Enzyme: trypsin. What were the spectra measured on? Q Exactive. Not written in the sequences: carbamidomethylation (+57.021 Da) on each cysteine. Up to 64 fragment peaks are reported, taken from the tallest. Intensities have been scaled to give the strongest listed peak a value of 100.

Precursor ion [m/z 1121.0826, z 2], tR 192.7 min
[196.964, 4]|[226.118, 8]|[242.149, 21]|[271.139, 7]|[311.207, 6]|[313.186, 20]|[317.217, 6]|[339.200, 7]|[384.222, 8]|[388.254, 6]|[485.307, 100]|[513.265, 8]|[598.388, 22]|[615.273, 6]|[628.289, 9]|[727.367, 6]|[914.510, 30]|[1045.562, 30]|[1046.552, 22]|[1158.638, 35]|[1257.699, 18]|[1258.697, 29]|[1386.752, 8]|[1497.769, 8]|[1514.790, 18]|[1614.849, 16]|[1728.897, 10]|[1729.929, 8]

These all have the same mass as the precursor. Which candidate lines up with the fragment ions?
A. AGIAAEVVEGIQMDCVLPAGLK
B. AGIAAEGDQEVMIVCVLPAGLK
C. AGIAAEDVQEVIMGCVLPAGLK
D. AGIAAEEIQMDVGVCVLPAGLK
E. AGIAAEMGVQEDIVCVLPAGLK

C, which is AGIAAEDVQEVIMGCVLPAGLK.

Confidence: 99%
Fragment ions:
m/z 317.217: y3
m/z 388.254: y4
m/z 485.307: y5
m/z 598.388: y6
m/z 914.510: y9
m/z 1158.638: y11
m/z 1257.699: y12
m/z 1386.752: y13
m/z 1514.790: y14
m/z 1728.897: y16
m/z 242.149: b3
m/z 313.186: b4
m/z 384.222: b5
m/z 513.265: b6
m/z 628.289: b7
m/z 727.367: b8
m/z 1497.769: y14-NH3
m/z 226.118: internal PAG
m/z 339.200: internal LPAG